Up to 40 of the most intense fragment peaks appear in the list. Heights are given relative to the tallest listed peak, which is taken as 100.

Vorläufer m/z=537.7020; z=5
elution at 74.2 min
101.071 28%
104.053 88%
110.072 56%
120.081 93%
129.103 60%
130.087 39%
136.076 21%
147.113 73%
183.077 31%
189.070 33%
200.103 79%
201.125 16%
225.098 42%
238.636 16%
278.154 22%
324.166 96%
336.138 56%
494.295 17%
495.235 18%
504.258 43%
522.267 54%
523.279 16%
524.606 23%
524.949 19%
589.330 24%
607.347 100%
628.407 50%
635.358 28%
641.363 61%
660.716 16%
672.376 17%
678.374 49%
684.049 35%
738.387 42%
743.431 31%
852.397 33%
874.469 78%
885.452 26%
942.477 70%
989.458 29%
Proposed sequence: SHVPTLQVLRPGLVVVHTEDGTTTK - 90%
Modifications: none
Theoretical neutral mass: 2683.4657 Da
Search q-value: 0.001
Taxon: Mus musculus
Termini: one end was not made by the enzyme
Order not fixed by the main ion series: S1-H2, P4-T5, V8-V16, T18-T24
Peak labels: 147.11 [y1] | 852.40 [y8] | 989.46 [y9] | 495.24 [y9++] | 641.36 [y18+++] | 684.05 [y19+++] | 225.10 [b2] | 324.17 [b3] | 522.27 [b5] | 635.36 [b6] | 129.10 [y1-H2O] | 130.09 [y1-NH3] | 504.26 [b5-H2O] | 101.07 [immonium Q] | 110.07 [immonium H]

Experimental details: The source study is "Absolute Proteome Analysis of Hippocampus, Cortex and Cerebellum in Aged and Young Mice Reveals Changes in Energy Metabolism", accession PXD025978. Sample source (organism): Mus musculus. Sample conditions: strain: C57BL/10J; extract: SDS lysate, MED FASP LysC and trypsin digest. The protein sample was treated with trypsin for digestion. Instrument: Q Exactive HF; fragmentation: HCD.